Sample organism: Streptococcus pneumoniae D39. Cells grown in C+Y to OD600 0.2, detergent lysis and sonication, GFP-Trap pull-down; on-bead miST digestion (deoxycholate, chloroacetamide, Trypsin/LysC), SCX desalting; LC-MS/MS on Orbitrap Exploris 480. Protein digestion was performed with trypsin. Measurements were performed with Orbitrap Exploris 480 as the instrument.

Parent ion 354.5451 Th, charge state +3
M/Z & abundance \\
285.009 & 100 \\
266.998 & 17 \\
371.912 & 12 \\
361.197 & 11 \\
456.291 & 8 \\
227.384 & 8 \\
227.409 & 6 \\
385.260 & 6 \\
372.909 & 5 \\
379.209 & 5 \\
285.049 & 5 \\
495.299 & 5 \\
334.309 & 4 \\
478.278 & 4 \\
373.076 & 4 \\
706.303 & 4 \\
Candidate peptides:
  HIQVQAPIR [99%]
Mods: none; Molecular formula: C47H80N16O12; Precursor mass error: -0.7 ppm; Bonds covered: 4 of 8; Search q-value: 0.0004; Taxon: Streptococcus pneumoniae; Order taken from the database: H1-Q3, P7-R9
Fragment assignments: 361.197: b3-H2O, 379.209: b3, 385.260: y3, 456.291: y4, 478.278: b4